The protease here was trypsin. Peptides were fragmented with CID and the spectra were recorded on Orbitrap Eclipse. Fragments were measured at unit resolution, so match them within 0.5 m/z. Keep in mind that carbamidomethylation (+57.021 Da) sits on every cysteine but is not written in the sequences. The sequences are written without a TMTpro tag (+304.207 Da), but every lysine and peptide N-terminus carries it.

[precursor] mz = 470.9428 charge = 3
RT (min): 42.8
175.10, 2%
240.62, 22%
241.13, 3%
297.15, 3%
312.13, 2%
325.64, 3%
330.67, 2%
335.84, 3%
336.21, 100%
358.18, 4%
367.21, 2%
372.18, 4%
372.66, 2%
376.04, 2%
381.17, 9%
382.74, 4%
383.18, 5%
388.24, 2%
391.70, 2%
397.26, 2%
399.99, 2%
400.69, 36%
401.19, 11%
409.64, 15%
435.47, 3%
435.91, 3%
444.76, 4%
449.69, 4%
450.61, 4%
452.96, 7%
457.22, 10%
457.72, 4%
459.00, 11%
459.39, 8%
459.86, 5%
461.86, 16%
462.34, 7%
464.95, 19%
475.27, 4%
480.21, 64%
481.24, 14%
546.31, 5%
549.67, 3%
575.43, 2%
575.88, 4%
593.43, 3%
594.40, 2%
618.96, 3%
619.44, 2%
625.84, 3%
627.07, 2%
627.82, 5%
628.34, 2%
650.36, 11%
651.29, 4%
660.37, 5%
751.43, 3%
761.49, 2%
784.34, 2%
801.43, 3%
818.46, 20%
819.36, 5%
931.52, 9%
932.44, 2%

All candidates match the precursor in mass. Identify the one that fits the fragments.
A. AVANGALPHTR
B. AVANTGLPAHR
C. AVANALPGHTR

AVANTGLPAHR (B). The matched b and y ions number 8 for A, 18 for B and 7 for C.

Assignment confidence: 0.99
Peak annotations: 480.21 y4, 400.69 b6-H2O 2+, 240.62 y4 2+, 818.46 b6, 464.95 prec-H2O 3+, 409.64 b6 2+, 481.24 y4 isotope, 650.36 y6, 457.22 b7-H2O 2+ or b2-H2O, 381.17 b5 2+, 931.52 b7, 660.37 b4, 383.18 y3, 819.36 b6 isotope, 546.31 b3, 475.27 b2, 651.29 y6 isotope, 593.43 y5, 618.96 b10 2+, 297.15 y5 2+, 751.43 y7, 325.64 y6 2+, 801.43 b6-NH3, 932.44 b7 isotope, 175.10 y1, 761.49 b5, 312.13 y2